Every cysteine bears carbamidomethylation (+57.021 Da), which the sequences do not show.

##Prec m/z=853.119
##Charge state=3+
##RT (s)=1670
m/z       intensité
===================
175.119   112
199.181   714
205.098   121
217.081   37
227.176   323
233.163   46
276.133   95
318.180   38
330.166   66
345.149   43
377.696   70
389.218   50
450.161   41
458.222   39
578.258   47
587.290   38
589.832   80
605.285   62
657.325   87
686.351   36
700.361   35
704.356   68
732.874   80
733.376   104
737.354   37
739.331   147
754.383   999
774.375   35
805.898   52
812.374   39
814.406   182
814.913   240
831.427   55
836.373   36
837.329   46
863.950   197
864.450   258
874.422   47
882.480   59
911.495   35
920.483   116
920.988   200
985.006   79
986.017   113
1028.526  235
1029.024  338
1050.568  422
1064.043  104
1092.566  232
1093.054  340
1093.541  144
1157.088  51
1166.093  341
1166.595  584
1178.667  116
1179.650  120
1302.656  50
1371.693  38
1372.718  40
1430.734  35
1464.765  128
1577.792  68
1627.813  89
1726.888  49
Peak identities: y1 at 175.12, y5 at 657.33, y6 at 754.38, y6²⁺ at 377.70, y7 at 882.48, y9 at 1050.57, y10 at 1178.67, y10²⁺ at 589.83, y13 at 1464.77, y13²⁺ at 732.87, y14 at 1627.81, y14²⁺ at 814.41, y15 at 1726.89, y15²⁺ at 863.95, y16²⁺ at 920.48, y17²⁺ at 985.01, y18²⁺ at 1028.53, y19²⁺ at 1064.04, y20²⁺ at 1092.57, y21²⁺ at 1166.09, b2 at 227.18, y6-NH3 at 737.35, y14-NH3²⁺ at 805.90, y16-H2O²⁺ at 911.50, y21-H2O²⁺ at 1157.09, b7-H2O at 700.36, a2 at 199.18, FG internal at 205.10, SE internal at 217.08, FGA internal at 276.13, IFG internal at 318.18, SEI internal at 330.17, IFGA internal at 389.22, YGND internal at 450.16, y13²⁺ M+1 at 733.38, y14²⁺ M+1 at 814.91, y15²⁺ M+1 at 864.45, y16²⁺ M+1 at 920.99, y18²⁺ M+1 at 1029.02, y21²⁺ M+1 at 1166.60
Possible identities:
1. LIFGASEIVYGNDKPAKPPQQER | 99%
Mods: none | Molecular formula: C115H181N31O35 | Explained intensity: 81% | Bonds covered: 15 of 22 | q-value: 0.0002 | Protein: Acrosin (ACR, M3XRX2) | Residues whose order the peaks leave open: G11-D13, P15-A16, P19-E22

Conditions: The sample is from Mustela nigripes. Sample details: material: semen (pooled by diet group); method: C18 nanoLC 60 min, Orbitrap Exploris 480, data-dependent acquisition. Digest: trypsin.